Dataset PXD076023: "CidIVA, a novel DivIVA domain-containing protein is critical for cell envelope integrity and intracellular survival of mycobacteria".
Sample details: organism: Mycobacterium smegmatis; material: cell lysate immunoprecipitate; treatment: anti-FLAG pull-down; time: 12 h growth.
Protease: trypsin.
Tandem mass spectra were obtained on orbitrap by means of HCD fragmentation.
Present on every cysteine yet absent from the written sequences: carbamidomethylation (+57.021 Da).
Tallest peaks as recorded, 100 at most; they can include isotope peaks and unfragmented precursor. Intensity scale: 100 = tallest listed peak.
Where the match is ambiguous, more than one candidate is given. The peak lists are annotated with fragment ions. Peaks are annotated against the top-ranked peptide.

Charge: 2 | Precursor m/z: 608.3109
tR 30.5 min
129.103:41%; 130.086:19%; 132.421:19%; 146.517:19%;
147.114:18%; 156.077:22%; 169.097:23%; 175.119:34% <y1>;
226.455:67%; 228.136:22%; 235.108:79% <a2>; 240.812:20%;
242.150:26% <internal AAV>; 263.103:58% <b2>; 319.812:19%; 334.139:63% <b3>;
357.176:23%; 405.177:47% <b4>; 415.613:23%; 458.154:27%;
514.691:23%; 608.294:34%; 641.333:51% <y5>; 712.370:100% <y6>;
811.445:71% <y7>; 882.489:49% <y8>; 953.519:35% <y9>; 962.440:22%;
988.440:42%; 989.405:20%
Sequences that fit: {"DFAAVASHELR": 0.99}
Modifications: none; Formula: C53H82N16O17; Intensity explained: 55%; Bond coverage: 6 of 10; Residues whose order the peaks leave open: D1-F2, S7-L10